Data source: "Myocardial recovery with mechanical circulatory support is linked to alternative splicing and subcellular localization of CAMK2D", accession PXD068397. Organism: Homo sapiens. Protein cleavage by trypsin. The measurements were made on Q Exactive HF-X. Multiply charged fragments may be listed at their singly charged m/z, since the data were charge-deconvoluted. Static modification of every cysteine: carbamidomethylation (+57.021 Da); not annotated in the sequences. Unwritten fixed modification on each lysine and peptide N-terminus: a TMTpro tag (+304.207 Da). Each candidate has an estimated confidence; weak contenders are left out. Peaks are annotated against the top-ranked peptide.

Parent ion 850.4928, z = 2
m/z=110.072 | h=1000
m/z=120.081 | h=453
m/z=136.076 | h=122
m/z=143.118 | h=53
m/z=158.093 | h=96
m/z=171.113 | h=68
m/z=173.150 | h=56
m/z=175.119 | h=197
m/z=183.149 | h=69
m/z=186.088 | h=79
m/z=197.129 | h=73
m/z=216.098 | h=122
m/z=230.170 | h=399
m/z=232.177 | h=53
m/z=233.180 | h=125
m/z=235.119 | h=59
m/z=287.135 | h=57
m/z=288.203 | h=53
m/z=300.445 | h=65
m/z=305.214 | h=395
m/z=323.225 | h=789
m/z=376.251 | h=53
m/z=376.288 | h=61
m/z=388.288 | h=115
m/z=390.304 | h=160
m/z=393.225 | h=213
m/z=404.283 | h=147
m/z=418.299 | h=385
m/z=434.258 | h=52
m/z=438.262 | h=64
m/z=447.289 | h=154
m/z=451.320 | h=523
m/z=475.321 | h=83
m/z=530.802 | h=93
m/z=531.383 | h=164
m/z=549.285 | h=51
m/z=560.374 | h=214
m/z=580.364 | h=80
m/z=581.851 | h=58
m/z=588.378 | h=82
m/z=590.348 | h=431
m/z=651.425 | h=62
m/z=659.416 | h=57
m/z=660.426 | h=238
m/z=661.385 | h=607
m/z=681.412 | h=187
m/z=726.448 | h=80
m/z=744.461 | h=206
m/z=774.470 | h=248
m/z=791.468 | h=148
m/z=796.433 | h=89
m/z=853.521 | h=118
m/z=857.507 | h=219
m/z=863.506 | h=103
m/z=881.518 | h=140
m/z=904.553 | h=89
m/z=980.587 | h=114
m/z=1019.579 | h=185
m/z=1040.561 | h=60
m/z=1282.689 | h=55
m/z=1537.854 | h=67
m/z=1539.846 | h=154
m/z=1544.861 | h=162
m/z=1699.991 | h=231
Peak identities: 451.320 (y1), 580.364 (y2), 681.412 (y3), 796.433 (y4), 1040.561 (y6), 1282.689 (y8), 418.299 (b1), 531.383 (b2), 660.426 (b3), 791.468 (b4), 904.553 (b5), 1019.579 (b6), 390.304 (a1), 1699.991 (parent), 305.214 (tag ion)
Sequences that fit:
  LLEMLDTEK | 99%
Mods: only the fixed ones
Chemical formula: C63[13C]14H132N12[15N]4O23S
Theoretical neutral mass: 1698.9723 Da
Error: -0.7 ppm
Organism: Homo sapiens
Neutral mass: 1698.971 Da
Order not shown by the fragments: none